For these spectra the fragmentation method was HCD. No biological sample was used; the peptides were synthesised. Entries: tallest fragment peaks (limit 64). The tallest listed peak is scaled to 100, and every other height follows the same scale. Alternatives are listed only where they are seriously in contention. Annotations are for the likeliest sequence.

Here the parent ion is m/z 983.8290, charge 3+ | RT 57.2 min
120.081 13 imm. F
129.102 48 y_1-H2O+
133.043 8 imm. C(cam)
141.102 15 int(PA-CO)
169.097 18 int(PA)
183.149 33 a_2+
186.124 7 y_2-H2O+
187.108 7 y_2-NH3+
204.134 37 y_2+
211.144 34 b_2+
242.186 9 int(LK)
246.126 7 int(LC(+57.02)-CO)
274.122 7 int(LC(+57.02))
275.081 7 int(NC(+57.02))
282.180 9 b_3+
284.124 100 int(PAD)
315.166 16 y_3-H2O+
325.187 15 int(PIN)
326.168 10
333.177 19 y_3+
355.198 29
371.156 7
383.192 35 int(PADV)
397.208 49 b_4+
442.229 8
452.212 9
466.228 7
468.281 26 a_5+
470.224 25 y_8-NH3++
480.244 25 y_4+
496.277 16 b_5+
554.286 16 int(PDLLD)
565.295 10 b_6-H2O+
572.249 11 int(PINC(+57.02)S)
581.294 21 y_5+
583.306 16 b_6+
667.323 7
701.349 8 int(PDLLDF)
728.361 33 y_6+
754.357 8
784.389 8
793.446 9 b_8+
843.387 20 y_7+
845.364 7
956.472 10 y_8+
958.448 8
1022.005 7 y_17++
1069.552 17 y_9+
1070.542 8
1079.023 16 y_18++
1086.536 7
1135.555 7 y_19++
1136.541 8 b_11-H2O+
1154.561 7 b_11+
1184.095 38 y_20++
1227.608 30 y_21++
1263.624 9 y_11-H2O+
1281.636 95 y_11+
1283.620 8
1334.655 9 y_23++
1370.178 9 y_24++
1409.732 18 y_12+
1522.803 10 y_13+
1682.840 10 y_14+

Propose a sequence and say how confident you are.
LPADVSPINC(+57.02)SLC(+57.02)LKPDLLDFTFEGK (confidence 99%)

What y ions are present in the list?
y2, y3, y4, y5, y6, y7, y8, y9, y11, y12, y13, y14, y17, y18, y19, y20, y21, y23 and y24.

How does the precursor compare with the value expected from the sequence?
Theoretical m/z = 983.8294, thus error = -0.4 ppm.

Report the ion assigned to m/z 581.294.
m/z 581.294: y_5+, the last 5 residues (TFEGK), charge 1+.